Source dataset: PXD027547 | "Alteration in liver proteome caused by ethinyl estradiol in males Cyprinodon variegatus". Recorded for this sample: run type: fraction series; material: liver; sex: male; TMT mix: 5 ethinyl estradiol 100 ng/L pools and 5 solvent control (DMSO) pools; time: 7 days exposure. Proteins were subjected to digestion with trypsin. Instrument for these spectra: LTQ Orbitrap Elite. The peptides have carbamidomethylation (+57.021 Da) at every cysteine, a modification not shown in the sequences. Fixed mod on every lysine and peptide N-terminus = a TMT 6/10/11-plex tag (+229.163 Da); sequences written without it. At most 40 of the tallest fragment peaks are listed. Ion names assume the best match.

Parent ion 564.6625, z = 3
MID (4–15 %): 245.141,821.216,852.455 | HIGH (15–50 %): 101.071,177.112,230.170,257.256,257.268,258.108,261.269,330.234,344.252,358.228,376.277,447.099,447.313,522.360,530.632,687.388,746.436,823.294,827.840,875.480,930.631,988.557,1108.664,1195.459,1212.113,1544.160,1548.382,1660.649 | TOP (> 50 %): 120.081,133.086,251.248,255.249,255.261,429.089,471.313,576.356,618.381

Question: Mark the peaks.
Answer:
mz,ion
101.071,imm(Q)
120.081,imm(F)
230.170,whole tag
330.234,a_2
358.228,b_2
376.277,y_1
447.313,y_2
471.313,b_3
576.356,y_3
618.381,b_4
687.388,y_4-NH3
746.436,b_5
875.480,b_6
988.557,b_7

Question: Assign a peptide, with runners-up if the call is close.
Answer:
* GALFQELQEAK - firm, 99%

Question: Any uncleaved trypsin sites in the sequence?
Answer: It has none.

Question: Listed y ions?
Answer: y1, y2 and y3.

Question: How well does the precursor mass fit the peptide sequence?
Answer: Computed m/z 564.6626, giving -0.2 ppm error.